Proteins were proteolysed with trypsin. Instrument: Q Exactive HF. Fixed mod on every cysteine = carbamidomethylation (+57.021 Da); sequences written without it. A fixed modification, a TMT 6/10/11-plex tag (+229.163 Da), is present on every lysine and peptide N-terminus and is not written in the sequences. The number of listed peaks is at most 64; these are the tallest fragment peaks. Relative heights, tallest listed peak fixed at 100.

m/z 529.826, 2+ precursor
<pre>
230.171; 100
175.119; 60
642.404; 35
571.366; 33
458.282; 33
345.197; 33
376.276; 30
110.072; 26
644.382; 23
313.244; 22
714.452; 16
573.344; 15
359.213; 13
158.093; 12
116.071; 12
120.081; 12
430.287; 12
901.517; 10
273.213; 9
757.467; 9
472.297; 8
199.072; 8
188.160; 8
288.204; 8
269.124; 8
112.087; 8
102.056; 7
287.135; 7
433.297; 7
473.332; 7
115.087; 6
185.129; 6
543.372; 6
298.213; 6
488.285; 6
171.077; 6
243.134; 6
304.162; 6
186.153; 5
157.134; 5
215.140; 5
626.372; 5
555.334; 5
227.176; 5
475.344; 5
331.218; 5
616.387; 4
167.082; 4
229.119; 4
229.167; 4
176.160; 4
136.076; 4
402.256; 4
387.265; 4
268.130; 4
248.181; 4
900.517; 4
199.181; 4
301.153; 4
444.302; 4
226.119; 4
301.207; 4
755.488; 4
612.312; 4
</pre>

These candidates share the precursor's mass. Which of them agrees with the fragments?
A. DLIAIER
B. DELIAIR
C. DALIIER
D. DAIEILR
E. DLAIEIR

Answer: A
b and y ions matched in the spectrum: 9 for A, 4 for B, 6 for C, 4 for D and 6 for E.

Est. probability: 98%
Labelled peaks: immonium E = 102.056; immonium R-NH3 = 112.087; y1-NH3 = 158.093; y1 = 175.119; whole tag = 230.171; y2-NH3 = 287.135; int. LIA = 298.213; y2 = 304.162; b1 = 345.197; a2 = 430.287; b2 = 458.282; y4 = 488.285; a3 = 543.372; b3 = 571.366; b4 = 642.404; y6 = 714.452; b5 = 755.488